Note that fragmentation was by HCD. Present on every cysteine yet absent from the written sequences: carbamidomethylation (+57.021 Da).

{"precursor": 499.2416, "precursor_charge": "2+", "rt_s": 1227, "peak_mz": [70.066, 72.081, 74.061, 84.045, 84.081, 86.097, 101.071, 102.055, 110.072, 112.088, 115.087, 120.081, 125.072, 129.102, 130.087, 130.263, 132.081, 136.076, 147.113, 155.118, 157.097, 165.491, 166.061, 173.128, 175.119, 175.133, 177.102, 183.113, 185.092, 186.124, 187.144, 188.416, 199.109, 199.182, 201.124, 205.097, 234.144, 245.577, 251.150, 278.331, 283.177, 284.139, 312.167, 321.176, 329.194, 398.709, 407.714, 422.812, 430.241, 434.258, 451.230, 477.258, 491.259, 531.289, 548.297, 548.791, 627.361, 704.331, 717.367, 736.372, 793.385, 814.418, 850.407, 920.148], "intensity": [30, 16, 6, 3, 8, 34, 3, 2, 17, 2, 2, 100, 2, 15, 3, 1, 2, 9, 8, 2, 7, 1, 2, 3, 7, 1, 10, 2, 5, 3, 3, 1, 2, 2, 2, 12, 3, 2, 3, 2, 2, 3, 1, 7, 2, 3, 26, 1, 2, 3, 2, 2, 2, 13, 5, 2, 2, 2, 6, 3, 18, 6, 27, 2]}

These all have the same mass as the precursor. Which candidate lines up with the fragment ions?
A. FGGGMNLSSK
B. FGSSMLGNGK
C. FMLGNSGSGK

The answer is A, FGGGMNLSSK.

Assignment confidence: confident, 99%
Fragment ions:
- immonium K-NH3, 84.081
- immonium L/I, 86.097
- immonium F, 120.081
- y1-H2O, 129.102
- y1-NH3, 130.087
- y1, 147.113
- internal LS-CO, 173.128
- a2, 177.102
- internal LS-H2O, 183.113
- internal LS, 201.124
- b2, 205.097
- y2, 234.144
- y3, 321.176
- y4, 434.258
- y5, 548.297
- y7, 736.372
- y8, 793.385
- y9, 850.407
Apparently also in the isolation window: PSPWTTPGR, charge 2, m/z 499.76; its peaks: y1 175.119, b2 185.092, y3 329.194, y4 430.241, y5 531.289, y6 717.367, y7 814.418